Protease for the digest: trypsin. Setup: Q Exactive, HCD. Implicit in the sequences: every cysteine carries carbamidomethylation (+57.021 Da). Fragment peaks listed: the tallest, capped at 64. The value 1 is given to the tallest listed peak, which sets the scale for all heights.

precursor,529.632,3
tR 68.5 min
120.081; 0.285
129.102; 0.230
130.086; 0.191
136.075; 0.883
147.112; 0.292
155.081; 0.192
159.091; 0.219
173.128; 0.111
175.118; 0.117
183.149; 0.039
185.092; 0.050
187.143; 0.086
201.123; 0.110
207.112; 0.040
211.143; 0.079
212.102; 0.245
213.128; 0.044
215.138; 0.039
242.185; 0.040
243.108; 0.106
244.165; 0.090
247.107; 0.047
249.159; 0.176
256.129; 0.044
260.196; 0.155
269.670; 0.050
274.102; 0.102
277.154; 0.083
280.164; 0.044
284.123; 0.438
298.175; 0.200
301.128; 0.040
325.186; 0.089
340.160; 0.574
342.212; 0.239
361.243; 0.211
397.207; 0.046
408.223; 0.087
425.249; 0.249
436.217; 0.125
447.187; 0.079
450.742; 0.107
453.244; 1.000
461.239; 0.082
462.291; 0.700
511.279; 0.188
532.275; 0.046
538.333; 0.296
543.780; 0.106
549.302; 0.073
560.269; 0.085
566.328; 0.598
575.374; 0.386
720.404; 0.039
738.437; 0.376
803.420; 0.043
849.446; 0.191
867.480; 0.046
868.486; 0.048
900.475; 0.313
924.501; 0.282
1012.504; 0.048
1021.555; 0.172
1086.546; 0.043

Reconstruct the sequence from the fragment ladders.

The precursor is at m/z 529.632, its charge is 3+, and its neutral mass is 1585.874 Da.

y ladder, starting at 19.018 for water plus a proton, read from the C-terminus:
y1 147.112: +128.094 = K
y2 260.196: +113.084 = L/I
y3 361.243: +101.047 = T
y4 462.291: +101.048 = T
y5 575.374: +113.083 = L/I
y6 738.437: +163.063 = Y
y7 867.480: +129.043 = E
y8 924.501: +57.021 = G
y9 1021.555: +97.054 = P
End of the y ladder to MH+: 565.33 = a stretch that the mass alone does not identify

Here is the b series, read from the N-terminus and starting from a proton (1.007):
b2 211.143: +210.136 = possibly L/I + P
b3 325.186: +114.043 = N
b4 453.244: +128.058 = Q
b5 566.328: +113.084 = L/I
b7 720.404: +154.076 = possibly G + P
b8 849.446: +129.042 = E
b9 1012.504: +163.058 = Y

These singly charged ions give only part of the sequence: <210.136>NQLPGEYLTTLK. Read L as L or I.

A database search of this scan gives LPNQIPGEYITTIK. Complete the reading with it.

LP accounts for the 210.136 gap (calc. 210.137).
Peptide mass: 1585.872 Da (calculated).

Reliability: 99%
Annotated peaks: y1-H2O at 129.102, y1-NH3 at 130.086, Imm-Y at 136.075, y1 at 147.112, int PG at 155.081, a2 at 183.149, int IT-CO at 187.143, b2 at 211.143, int PN at 212.102, int IT at 215.138, y2-H2O at 242.185, int NQ at 243.108, int YI-CO at 249.159, y2 at 260.196, int YI at 277.154, int PGE at 284.123, b3 at 325.186, int PNQ at 340.160, y3 at 361.243, int IPGE at 397.207, a4 at 425.249, b4-NH3 at 436.217, int PGEY at 447.187, b4 at 453.244, y4 at 462.291, y9++ at 511.279, a5 at 538.333, b5-NH3 at 549.302, int PGEYI at 560.269, b5 at 566.328, y5 at 575.374, b7 at 720.404, y6 at 738.437, b8 at 849.446, y7 at 867.480, y7 iso1 at 868.486, y8 at 924.501, b9 at 1012.504, y9 at 1021.555